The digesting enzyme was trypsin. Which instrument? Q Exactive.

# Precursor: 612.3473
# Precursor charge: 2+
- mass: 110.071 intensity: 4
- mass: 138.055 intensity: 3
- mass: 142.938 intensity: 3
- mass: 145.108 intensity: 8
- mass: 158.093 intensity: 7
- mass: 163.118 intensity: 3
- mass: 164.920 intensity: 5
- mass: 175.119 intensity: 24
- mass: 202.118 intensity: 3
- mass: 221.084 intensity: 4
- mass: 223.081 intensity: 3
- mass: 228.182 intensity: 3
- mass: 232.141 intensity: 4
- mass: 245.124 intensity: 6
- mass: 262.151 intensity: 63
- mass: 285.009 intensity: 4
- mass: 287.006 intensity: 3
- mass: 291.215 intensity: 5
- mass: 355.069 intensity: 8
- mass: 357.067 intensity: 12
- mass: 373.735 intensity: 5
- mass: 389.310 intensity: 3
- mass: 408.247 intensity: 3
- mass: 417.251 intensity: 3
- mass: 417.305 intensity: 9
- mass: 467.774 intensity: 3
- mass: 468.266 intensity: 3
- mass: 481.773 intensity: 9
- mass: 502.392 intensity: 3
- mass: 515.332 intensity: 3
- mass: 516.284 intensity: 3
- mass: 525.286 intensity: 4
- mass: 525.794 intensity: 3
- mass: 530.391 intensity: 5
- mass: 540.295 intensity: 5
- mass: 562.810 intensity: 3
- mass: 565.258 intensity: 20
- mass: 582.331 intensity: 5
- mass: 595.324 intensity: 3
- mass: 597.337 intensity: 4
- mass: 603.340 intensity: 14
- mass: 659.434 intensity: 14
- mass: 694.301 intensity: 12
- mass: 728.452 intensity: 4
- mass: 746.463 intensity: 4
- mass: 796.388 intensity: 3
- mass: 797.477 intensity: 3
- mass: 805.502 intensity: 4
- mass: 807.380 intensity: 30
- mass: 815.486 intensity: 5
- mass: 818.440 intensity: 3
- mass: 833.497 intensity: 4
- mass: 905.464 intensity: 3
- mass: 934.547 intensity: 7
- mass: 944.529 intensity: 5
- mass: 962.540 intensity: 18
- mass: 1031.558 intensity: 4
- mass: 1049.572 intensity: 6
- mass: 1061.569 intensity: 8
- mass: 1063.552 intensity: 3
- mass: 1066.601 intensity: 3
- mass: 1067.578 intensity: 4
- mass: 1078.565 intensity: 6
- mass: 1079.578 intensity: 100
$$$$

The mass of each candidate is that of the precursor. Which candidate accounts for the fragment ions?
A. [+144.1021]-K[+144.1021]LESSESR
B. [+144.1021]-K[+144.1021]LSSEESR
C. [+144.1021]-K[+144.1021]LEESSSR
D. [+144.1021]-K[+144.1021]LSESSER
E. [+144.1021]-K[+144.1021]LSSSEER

Pick A, [+144.1021]-K[+144.1021]LESSESR. How many b and y ions does each candidate match? 16 for A, 12 for B, 12 for C, 11 for D and 7 for E.

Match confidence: 99%
Labelled peaks: intact tag at 145.11; y1-17 at 158.09; y1 at 175.12; y2-17 at 245.12; y2 at 262.15; b4^2 at 373.74; a1 at 389.31; b5-18^2 at 408.25; b5^2 at 417.25; b1 at 417.31; b6^2 at 481.77; a2 at 502.39; b7-18^2 at 516.28; b7^2 at 525.29; b2 at 530.39; y5 at 565.26; precursor-18^2 at 603.34; b3 at 659.43; y6 at 694.30; b4-18 at 728.45; b4 at 746.46; a5 at 805.50; y7 at 807.38; b5-18 at 815.49; b5 at 833.50; a6 at 934.55; b6-18 at 944.53; b6 at 962.54; b7-18 at 1031.56; b7 at 1049.57